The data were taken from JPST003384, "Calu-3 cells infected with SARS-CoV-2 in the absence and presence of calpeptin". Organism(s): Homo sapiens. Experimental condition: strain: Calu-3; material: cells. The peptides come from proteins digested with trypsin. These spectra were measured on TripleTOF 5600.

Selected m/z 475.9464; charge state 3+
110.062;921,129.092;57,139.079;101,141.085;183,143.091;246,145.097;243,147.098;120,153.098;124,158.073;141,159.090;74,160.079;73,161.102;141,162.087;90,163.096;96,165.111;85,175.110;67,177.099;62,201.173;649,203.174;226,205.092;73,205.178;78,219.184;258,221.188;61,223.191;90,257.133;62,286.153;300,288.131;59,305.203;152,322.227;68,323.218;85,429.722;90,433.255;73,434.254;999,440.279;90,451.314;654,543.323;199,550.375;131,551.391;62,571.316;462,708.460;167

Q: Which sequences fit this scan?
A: (+304.21)-EHFGTVK(+304.21) (prob. 0.95)

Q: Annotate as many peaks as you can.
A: 429.722 (b(5)-H2O^2+); 434.254 (b(1)); 451.314 (y(1)); 543.323 (a(2)); 571.316 (b(2)); 708.460 (y(4))

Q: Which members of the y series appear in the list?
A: y1 and y4.

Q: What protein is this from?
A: Translin (TSN, Q15631), residues 63 to 69.